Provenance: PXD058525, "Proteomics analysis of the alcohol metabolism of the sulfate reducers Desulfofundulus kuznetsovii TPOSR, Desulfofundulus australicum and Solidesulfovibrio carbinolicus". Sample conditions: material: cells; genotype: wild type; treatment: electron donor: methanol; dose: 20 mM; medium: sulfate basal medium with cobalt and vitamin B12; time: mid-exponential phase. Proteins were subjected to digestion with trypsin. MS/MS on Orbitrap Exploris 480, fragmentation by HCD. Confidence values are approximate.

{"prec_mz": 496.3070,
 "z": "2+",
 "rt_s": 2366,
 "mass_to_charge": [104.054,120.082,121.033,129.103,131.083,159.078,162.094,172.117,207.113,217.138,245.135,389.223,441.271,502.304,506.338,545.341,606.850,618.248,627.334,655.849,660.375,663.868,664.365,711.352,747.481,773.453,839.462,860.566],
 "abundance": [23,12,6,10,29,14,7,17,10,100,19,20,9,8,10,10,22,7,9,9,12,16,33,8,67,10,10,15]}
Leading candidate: MILQFLVK
How sure: 0.90
PTMs: none
Molecular formula: C48H82N10O10S
Calculated monoisotopic mass: 990.5936 Da
Error: +5.9 ppm
Matched intensity: 51%
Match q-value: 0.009
Measured neutral mass: 990.599 Da
Fragment ions: 104.054 -> Imm-M; 120.082 -> Imm-F; 129.103 -> y1-H2O; 217.138 -> a2; 245.135 -> b2; 502.304 -> internal ILQF; 506.338 -> y4; 747.481 -> y6; 860.566 -> y7